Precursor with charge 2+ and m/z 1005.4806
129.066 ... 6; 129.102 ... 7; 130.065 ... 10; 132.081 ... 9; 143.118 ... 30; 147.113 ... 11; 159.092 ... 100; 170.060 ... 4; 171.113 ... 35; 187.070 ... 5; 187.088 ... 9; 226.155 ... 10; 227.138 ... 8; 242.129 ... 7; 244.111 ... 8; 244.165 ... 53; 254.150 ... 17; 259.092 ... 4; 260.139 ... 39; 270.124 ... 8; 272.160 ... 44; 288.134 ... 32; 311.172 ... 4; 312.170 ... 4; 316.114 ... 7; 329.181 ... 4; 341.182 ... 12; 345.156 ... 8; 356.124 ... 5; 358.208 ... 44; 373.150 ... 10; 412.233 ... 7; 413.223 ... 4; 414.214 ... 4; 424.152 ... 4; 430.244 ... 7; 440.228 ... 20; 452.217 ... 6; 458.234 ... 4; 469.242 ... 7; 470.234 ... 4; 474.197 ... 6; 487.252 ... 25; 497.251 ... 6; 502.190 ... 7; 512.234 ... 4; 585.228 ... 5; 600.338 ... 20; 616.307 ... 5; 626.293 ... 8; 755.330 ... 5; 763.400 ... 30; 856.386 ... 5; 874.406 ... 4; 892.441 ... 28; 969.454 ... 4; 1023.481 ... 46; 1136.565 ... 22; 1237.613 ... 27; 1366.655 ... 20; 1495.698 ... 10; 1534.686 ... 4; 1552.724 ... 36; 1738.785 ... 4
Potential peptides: {"GITWGEETLMEYLENPK": "very high"}
Molecular formula: C90H136N20O30S
Share of listed intensity explained: 86%
Backbone bonds with an ion: 15 of 16
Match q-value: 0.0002
Neutral mass: 2008.947 Da
Order not fixed by the main ion series: G1-I2
Peak assignments: 147.113 y1 | 244.165 y2 | 358.208 y3 | 487.252 y4 | 600.338 y5 | 763.400 y6 | 892.441 y7 | 1023.481 y8 | 1136.565 y9 | 1237.613 y10 | 1366.655 y11 | 1495.698 y12 | 1552.724 y13 | 1738.785 y14 | 171.113 b2 | 272.160 b3 | 129.102 y1-H2O | 226.155 y2-H2O | 227.138 y2-NH3 | 341.182 y3-NH3 | 469.242 y4-H2O | 254.150 b3-H2O | 440.228 b4-H2O | 497.251 b5-H2O | 626.293 b6-H2O | 755.330 b7-H2O | 856.386 b8-H2O | 143.118 a2 | 187.070 int. GE | 259.092 int. EE | 260.139 int. TW-CO | 270.124 int. TW-H2O | 288.134 int. TW | 316.114 int. GEE | 345.156 int. TWG | 373.150 int. WGE | 424.152 int. MEY | 474.197 int. TWGE | 502.190 int. WGEE | 159.092 Imm-W

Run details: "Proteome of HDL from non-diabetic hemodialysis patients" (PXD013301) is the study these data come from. Origin (species): Homo sapiens. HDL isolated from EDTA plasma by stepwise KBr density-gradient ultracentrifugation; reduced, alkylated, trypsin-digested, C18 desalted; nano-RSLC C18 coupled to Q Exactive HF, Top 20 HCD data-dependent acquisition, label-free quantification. Experimental condition: material: HDL from plasma; clinical group: healthy control (potential kidney donor). Digestion enzyme: trypsin.